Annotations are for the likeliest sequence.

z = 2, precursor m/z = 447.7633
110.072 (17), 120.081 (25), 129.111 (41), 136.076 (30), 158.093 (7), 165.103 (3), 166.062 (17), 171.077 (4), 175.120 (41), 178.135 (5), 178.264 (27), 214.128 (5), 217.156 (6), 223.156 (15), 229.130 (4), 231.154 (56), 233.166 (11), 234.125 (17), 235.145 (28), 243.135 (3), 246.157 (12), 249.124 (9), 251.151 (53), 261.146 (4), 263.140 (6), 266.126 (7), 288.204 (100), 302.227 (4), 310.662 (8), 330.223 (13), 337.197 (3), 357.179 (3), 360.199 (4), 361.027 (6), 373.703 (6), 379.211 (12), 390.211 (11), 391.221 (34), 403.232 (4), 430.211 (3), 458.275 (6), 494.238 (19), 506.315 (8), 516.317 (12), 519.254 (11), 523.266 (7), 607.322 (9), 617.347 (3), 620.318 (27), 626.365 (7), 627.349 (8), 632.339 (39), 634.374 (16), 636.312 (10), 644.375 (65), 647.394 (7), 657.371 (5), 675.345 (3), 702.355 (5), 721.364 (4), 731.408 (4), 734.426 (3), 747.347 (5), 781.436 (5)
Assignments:
  175.120 y1
  288.204 y2
  403.232 y3
  516.317 y4
  644.375 y5
  781.436 y6
  391.221 y6^2
  251.151 b2
  379.211 b3
  607.322 b5
  158.093 y1-NH3
  626.365 y5-H2O
  627.349 y5-NH3
  223.156 a2
  266.126 internal-HQ
  357.179 internal-QLD
  494.238 internal-HQLD
  110.072 immonium H
Peptide: LHQLDIR (confidence 95%); alternatively IHQLDLR (confidence 5%)
Modified residues: none; Theoretical neutral mass: 893.5083 Da; Precursor mass error: +4.2 ppm; Backbone bonds with an ion: 6 of 6; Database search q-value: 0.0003; Organism: Rhizobium etli; Residues whose order the peaks leave open: none

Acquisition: Material from Rhizobium etli CFN 42 was analysed. The sample: strain: CFN42; material: bacteroids from root nodules; setting: symbiosis with Phaseolus vulgaris; time: 18 days post-inoculation. The peptides result from digestion with trypsin. The spectra come from LTQ, and fragmentation was by HCD.